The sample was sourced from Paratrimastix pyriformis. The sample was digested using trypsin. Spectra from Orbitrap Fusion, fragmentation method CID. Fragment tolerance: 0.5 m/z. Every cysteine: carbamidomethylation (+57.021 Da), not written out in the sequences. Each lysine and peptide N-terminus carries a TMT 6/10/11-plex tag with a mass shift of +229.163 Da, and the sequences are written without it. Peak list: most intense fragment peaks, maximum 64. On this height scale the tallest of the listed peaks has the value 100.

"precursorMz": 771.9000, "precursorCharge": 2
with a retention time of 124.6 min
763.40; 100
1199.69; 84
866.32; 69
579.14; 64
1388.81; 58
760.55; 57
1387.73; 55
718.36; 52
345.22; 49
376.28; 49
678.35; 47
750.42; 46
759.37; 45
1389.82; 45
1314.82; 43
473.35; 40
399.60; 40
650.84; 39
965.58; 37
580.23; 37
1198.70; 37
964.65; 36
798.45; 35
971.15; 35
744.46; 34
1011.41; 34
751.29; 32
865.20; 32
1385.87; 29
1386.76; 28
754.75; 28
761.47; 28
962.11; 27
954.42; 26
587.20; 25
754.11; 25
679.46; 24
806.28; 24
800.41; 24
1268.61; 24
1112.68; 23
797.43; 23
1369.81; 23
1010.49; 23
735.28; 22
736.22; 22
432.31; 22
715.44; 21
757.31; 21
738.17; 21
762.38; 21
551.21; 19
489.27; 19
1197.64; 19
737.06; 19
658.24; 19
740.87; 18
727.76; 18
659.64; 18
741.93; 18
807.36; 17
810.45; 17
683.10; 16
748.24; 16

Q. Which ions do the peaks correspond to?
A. 865.20 y8, 964.65 y9 +V, 1198.70 y11 +SF, 345.22 b1 +D, 432.31 b2 +S, 579.14 b3 +F, 678.35 b4 +V, 735.28 b5 +G, 806.28 b6 +A, 1010.49 b8 +FG, 551.21 a3, 679.46 b4 M+1

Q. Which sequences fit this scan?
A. DSFVGAFGWATR (confidence 0.99)

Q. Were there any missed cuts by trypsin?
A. No, none.

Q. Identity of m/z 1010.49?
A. The m/z 1010.49 peak is b8, meaning the first 8 residues (DSFVGAFG), charge 1+.